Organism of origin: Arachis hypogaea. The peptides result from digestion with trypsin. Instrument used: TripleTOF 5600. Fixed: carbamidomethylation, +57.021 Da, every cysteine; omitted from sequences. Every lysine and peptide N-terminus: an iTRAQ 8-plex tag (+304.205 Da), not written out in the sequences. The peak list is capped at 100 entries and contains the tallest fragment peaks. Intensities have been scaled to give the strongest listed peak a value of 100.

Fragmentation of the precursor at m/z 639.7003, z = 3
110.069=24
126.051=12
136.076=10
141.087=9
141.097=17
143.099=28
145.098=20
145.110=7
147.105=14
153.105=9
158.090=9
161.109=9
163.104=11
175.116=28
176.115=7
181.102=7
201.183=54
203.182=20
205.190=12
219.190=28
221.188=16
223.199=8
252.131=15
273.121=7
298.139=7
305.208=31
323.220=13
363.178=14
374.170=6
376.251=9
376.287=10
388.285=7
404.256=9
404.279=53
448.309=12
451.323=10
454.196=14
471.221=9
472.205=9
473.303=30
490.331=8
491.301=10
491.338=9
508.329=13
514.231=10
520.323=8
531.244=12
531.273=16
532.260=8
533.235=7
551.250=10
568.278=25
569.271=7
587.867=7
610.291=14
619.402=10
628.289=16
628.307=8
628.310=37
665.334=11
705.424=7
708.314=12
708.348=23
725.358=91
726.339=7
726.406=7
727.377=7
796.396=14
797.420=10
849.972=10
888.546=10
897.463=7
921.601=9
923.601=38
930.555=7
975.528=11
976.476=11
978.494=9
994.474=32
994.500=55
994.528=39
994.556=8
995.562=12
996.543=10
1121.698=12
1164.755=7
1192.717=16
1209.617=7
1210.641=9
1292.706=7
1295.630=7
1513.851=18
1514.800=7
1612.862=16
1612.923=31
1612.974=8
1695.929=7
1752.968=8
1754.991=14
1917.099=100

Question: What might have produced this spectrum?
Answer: VSKPTAPPPSGDR (very high)

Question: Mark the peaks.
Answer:
- y1-NH3, 158.09
- y1, 175.12
- y2-NH3, 273.12
- y7++, 363.18
- a1, 376.29
- b1, 404.28
- b2-H2O, 473.30
- y5-NH3, 514.23
- y5, 531.24
- b6-H2O++, 587.87
- y6-H2O, 610.29
- y6, 628.31
- y7, 725.36
- y8, 796.40
- b3, 923.60
- y10-H2O, 976.48
- y10, 994.50
- b5, 1121.70
- y12, 1513.85
- p, 1917.10

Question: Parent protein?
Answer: Acetyltransferase component of pyruvate dehydrogenase complex (Ahy_B09g095838, A0A444XGN0), residues 239 to 251.

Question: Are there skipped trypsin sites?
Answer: Missed cleavages: none.